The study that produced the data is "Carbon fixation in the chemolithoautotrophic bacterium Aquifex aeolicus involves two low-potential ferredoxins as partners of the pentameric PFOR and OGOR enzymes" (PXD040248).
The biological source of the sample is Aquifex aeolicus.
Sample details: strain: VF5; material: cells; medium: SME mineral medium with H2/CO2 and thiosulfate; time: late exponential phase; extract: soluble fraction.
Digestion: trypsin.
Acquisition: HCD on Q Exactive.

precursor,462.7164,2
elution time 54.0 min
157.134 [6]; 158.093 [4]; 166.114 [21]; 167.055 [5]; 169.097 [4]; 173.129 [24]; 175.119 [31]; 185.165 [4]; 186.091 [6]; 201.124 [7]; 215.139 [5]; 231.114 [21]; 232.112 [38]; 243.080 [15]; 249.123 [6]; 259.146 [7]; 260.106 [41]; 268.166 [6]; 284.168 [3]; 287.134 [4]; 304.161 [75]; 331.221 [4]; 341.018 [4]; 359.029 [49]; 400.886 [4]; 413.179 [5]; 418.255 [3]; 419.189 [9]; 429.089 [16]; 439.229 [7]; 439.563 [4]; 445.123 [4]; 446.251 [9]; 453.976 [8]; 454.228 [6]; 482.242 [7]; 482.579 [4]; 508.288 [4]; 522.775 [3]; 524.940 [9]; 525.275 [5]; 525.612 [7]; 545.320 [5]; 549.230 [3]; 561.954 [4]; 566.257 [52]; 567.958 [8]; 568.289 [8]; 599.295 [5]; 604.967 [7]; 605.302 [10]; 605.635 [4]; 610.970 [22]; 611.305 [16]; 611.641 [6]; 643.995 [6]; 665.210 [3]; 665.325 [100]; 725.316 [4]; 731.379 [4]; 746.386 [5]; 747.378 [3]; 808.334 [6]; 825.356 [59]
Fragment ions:
mz,ion
175.119,y(1) +R
304.161,y(2) +E
419.189,y(3) +D
566.257,y(4) +F
665.325,y(5) +V
825.356,y(6) +C(+57.02)
413.179,y(6)++
260.106,b(2) +VC(+57.02)
158.093,y(1)-NH3
287.134,y(2)-NH3
549.230,y(4)-NH3
808.334,y(6)-NH3
232.112,a(2)
Rank 1: VC(+57.02)VFDER
Confidence: 0.99
Modified residues: carbamidomethylation on C2
Formula: C39H61N11O13S
Calculated mass: 923.4171 Da
Error: +1.2 ppm
Intensity explained: 51%
Cleavages seen: 6 of 6
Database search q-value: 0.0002
Measured neutral mass: 923.418 Da
Stretches of unproven order: none